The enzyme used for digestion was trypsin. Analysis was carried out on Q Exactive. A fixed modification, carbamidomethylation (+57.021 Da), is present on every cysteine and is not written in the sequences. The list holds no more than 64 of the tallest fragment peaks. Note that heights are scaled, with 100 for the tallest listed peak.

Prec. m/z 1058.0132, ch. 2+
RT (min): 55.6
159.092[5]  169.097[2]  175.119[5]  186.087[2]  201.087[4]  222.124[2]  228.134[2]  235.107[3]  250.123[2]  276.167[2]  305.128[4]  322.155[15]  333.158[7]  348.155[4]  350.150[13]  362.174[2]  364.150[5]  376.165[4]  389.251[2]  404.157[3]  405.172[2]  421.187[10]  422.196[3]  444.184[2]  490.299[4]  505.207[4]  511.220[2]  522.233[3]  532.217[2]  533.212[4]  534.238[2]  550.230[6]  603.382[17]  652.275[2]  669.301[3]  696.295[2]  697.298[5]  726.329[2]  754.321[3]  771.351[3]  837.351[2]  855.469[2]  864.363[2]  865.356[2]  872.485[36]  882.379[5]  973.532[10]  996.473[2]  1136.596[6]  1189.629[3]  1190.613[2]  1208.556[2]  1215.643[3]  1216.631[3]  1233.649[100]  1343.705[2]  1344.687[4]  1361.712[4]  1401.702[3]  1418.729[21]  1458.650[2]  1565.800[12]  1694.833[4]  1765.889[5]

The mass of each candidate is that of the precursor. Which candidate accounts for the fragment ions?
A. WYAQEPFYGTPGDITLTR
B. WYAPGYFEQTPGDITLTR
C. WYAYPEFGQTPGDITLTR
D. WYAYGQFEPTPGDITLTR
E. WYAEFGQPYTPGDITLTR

WYAEFGQPYTPGDITLTR (E). How many b and y ions does each candidate match? 11 for A, 11 for B, 11 for C, 11 for D and 20 for E.

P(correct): 0.99
Identified fragments: 159.092 W immonium | 175.119 y1 | 186.087 int(GQ) | 201.087 int(AE) | 235.107 int(YA) | 276.167 y2 | 322.155 a2 | 333.158 int(FGQ) | 348.155 int(AEF) | 350.150 b2 | 362.174 int(PYT) | 364.150 int(YAE) | 389.251 y3 | 421.187 b3 | 490.299 y4 | 511.220 int(YAEF) | 522.233 a4 | 532.217 b4-H2O | 550.230 b4 | 603.382 y5 | 669.301 a5 | 697.298 b5 | 726.329 a6 | 754.321 b6 | 864.363 b7-H2O | 865.356 b7-NH3 | 872.485 y8 | 882.379 b7 | 973.532 y9 | 1136.596 y10 | 1215.643 y11-H2O | 1216.631 y11-NH3 | 1233.649 y11 | 1343.705 y12-H2O | 1344.687 y12-NH3 | 1361.712 y12 | 1401.702 y13-NH3 | 1418.729 y13 | 1565.800 y14 | 1694.833 y15 | 1765.889 y16